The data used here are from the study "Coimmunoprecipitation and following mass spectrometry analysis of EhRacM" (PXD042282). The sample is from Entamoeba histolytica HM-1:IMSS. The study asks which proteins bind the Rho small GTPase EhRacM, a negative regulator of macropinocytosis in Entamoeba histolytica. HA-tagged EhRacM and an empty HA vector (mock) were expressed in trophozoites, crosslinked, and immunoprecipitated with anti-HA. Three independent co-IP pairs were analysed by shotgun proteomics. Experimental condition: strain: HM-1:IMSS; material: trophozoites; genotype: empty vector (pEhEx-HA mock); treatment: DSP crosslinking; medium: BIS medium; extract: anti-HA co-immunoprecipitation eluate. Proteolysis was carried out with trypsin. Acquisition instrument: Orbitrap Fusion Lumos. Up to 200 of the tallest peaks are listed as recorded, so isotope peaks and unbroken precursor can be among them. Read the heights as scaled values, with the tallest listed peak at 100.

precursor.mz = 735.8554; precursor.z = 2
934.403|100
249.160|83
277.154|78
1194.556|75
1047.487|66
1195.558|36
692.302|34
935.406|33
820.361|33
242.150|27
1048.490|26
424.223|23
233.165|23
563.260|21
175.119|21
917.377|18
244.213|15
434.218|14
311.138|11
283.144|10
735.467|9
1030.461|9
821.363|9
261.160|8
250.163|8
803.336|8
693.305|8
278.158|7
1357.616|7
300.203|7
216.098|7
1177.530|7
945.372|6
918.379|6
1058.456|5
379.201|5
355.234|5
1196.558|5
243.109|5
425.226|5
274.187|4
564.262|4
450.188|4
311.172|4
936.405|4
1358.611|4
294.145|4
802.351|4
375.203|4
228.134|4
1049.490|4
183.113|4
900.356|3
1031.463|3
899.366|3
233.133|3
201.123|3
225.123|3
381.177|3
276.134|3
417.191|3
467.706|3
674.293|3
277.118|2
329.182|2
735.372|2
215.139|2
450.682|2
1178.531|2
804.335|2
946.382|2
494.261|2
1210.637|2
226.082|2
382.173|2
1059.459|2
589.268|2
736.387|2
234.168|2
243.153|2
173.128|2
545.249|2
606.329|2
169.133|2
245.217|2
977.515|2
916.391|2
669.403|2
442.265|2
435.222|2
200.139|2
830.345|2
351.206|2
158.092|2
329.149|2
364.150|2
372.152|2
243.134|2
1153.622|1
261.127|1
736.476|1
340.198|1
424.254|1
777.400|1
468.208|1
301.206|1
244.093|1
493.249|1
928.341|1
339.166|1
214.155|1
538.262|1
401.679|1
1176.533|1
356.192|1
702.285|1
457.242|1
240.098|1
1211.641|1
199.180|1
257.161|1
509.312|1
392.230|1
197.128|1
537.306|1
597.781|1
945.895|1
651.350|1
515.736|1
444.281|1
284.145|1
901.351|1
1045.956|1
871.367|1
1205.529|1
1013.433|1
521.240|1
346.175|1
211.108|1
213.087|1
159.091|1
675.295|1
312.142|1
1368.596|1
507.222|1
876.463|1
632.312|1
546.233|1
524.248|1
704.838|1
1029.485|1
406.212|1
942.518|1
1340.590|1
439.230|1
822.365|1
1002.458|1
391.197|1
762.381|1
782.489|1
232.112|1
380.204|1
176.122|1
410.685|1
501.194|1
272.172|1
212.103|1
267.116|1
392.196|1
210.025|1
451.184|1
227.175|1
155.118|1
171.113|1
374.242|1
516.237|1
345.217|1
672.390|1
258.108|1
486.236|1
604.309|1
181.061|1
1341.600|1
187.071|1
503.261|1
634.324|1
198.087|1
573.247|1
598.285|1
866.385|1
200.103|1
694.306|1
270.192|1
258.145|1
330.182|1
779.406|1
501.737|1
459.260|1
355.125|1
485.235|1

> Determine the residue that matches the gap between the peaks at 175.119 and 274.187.
Here the gap is 99.068, a match for valine (V) with its residue mass of 99.068.

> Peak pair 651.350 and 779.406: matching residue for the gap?
The residue mass of glutamine (Q) is 128.059, which matches the gap of 128.056.

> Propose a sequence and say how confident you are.
LYFLNQEEC[+57.0215]VR
Certainty: 99%

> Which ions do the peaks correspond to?
934.403,y(7)
249.160,a(2)
277.154,b(2)
1194.556,y(9)
1047.487,y(8)
1195.558,y(9) M+1
692.302,y(5)
935.406,y(7) M+1
820.361,y(6)
1048.490,y(8) M+1
424.223,b(3)
233.165,int. FL-CO
563.260,y(4)
175.119,y(1)
917.377,y(7)-NH3
434.218,y(3)
311.138,int. YF
283.144,int. YF-CO
1030.461,y(8)-NH3
821.363,y(6) M+1
261.160,int. FL
250.163,a(2) M+1
803.336,y(6)-NH3
693.305,y(5) M+1
278.158,b(2) M+1
1357.616,y(10)
1177.530,y(9)-NH3
918.379,y(7)-NH3 M+1
1196.558,y(9) M+2
243.109,int. NQ
425.226,b(3) M+1
274.187,y(2)
564.262,y(4) M+1
936.405,y(7) M+2
1358.611,y(10) M+1
802.351,y(6)-H2O
375.203,int. FLN
228.134,int. LN
1049.490,y(8) M+2
1031.463,y(8)-NH3 M+1
417.191,y(3)-NH3
467.706,y(7)^2
674.293,y(5)-H2O
1178.531,y(9)-NH3 M+1
804.335,y(6)-NH3 M+1
589.268,y(9)-NH3^2
234.168,int. FL-CO M+1
545.249,y(4)-H2O
916.391,y(7)-H2O
435.222,y(3) M+1
200.139,int. LN-CO
158.092,y(1)-NH3
372.152,int. NQE
468.208,y(7)^2 M+1
538.262,int. YFLN
401.679,y(6)-H2O^2
356.192,int. LNQ
240.098,int. QE-H2O
257.161,y(2)-NH3
509.312,a(4)
537.306,b(4)
597.781,y(9)^2
651.350,b(5)
515.736,y(8)-NH3^2
284.145,int. YF-CO M+1
675.295,y(5)-H2O M+1
312.142,int. YF M+1
546.233,y(4)-NH3
524.248,y(8)^2
1029.485,y(8)-H2O
406.212,b(3)-H2O
1340.590,y(10)-NH3
822.365,y(6) M+2
762.381,b(6)-NH3
176.122,y(1) M+1
410.685,y(6)^2
501.194,int. NQEE
516.237,y(8)-NH3^2 M+1
258.108,int. QE
1341.600,y(10)-NH3 M+1
503.261,int. FLNQ
634.324,b(5)-NH3
598.285,y(9)^2 M+1
694.306,y(5) M+2
779.406,b(6)
485.235,int. LNQE
Likely co-fragmented peptide: M[+15.9949]IGPNC[+57.0215]LGIINPR [z=2] - b(2) 261.127, y(2) 272.172, y(6) 669.403, y(7) 782.489, y(8) 942.518, y(11) 1210.637